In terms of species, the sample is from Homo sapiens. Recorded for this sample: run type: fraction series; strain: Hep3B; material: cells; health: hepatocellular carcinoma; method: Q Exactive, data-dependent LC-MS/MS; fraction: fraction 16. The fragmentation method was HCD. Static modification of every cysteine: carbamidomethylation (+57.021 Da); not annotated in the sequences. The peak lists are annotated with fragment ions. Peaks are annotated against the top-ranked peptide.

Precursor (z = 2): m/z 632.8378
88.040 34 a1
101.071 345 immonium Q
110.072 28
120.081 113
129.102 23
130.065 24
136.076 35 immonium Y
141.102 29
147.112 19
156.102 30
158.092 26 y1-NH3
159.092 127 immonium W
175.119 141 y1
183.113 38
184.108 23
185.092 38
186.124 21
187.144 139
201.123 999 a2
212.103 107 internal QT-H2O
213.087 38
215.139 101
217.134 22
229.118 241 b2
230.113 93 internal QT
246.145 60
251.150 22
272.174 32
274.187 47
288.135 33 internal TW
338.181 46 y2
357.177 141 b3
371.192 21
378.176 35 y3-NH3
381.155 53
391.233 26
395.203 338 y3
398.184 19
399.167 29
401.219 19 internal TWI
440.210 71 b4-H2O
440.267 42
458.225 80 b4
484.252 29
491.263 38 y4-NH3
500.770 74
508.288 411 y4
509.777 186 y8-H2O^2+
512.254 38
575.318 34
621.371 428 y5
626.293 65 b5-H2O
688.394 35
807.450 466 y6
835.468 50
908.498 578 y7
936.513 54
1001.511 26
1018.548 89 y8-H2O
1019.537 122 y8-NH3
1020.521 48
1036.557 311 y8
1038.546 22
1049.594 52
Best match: DIQTWILGYR
Reliability: high, 99%
Formula: C59H89N15O16
Monoisotopic mass: 1263.6612 Da
Share of listed intensity explained: 79%
Bond coverage: 8 of 9
From protein: Acyl-CoA:lysophosphatidylglycerol acyltransferase 1 (LPGAT1, Q92604)
Taxon: Homo sapiens
Neutral mass: 1263.661 Da
Order taken from the database: D1-I2